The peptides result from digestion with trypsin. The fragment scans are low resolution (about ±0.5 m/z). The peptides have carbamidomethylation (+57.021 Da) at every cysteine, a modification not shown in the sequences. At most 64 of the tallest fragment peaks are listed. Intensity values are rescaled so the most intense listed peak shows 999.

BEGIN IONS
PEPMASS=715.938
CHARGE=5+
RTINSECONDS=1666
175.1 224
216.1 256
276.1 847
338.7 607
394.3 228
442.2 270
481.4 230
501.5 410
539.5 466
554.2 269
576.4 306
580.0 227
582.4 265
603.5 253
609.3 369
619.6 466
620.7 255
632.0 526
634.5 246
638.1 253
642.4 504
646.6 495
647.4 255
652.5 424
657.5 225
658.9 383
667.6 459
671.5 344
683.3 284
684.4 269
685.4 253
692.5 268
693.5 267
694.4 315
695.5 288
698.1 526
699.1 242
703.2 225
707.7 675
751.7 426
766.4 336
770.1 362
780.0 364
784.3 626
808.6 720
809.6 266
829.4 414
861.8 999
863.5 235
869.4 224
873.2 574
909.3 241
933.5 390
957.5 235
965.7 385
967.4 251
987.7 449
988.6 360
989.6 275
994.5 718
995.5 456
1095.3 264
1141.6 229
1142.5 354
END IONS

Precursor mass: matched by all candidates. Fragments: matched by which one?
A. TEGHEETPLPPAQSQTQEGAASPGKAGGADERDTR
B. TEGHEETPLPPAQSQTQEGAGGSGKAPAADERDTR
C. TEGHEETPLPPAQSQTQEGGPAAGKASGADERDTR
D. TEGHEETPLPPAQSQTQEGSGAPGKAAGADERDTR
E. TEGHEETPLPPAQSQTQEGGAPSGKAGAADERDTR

Answer: C
The number of matched b and y ions is 19 for A, 20 for B, 25 for C, 20 for D and 23 for E.

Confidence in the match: confident
What each peak is: 175.1 [y1], 276.1 [y2], 539.5 [y17+++ or y10++], 554.2 [b5], 582.4 [y18+++], 603.5 [y11++], 632.0 [y12++], 658.9 [y20+++], 667.6 [y13++], 683.3 [b6], 694.4 [b13++], 780.0 [y16++], 784.3 [b7], 808.6 [y17++], 829.4 [y25+++], 863.5 [b8-H2O], 873.2 [y18++], 987.7 [y20++], 994.5 [b9], 995.5 [b9 M+1], 1095.3 [y22++]